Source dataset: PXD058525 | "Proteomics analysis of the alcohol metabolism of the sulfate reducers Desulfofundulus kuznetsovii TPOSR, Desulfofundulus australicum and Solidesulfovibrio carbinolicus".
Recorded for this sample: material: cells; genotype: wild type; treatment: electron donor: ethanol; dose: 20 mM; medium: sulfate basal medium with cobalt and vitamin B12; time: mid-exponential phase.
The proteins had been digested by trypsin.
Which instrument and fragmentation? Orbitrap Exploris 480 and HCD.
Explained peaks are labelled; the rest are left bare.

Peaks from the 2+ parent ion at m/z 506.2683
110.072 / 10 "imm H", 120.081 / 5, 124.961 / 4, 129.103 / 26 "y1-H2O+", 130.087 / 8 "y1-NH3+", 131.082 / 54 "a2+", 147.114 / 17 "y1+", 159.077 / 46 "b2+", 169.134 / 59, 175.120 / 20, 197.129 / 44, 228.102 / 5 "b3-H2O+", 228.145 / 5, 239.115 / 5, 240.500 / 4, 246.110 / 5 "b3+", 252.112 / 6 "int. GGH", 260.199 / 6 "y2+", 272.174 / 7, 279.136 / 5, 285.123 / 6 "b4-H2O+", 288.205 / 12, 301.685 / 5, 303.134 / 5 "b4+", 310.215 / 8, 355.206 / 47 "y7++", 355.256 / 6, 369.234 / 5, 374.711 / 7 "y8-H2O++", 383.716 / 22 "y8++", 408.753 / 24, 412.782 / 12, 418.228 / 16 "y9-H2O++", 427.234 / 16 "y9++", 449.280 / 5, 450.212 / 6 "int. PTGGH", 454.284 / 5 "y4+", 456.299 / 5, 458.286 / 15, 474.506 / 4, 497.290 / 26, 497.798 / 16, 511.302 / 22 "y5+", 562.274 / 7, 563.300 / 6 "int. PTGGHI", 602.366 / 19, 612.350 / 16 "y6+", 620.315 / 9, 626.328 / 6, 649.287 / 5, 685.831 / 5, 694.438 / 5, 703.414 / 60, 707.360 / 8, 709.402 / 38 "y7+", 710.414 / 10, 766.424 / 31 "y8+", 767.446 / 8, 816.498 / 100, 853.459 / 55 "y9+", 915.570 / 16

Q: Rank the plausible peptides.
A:
1. SASGPTGGHIK | 99%

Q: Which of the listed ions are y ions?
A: y1, y2, y4, y5, y6, y7, y8 and y9.

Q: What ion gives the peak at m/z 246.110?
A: Ion: b3+. m/z: 246.110. Corresponds to the first 3 residues (SAS), charge 1+.

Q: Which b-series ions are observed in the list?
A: b2, b3 and b4.